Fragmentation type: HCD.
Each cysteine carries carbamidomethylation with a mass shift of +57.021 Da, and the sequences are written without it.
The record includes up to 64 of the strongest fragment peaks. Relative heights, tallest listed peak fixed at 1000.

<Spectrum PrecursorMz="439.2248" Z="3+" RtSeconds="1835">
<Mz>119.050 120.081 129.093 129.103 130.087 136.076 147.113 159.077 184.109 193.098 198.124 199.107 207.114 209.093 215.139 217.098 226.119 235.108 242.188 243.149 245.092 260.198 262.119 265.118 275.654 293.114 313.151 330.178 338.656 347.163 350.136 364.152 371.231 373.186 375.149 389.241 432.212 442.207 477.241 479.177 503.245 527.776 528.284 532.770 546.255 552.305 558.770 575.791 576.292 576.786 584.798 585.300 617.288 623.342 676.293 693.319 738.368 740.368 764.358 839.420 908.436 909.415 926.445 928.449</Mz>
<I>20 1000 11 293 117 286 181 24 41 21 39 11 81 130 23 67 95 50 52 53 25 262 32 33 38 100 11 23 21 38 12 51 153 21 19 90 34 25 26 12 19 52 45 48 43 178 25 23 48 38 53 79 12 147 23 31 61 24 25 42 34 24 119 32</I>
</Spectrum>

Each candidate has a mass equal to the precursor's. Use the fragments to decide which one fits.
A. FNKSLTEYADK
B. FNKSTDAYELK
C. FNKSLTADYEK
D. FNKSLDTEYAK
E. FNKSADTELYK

B, peptide FNKSTDAYELK.

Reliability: high
What each peak is: 120.081: immonium F, 129.103: y1-H2O+, 130.087: y1-NH3+, 136.076: immonium Y, 147.113: y1+, 207.114: internal AY-CO, 235.108: internal AY, 242.188: y2-H2O+, 245.092: b2-NH3+, 260.198: y2+, 262.119: b2+, 265.118: internal YE-CO, 293.114: internal YE, 330.178: internal NKS, 347.163: b6++, 350.136: internal DAY, 364.152: internal AYE, 371.231: y3-H2O+, 373.186: b3-NH3+, 375.149: internal STDA, 389.241: y3+, 432.212: internal KSTD, 479.177: internal DAYE, 527.776: y9++, 552.305: y4+, 575.791: y10-H2O++, 584.798: y10++, 623.342: y5+, 676.293: b6-NH3+, 693.319: b6+, 738.368: y6+, 764.358: b7+, 839.420: y7+, 908.436: y8-H2O+, 909.415: b8-H2O+, 926.445: y8+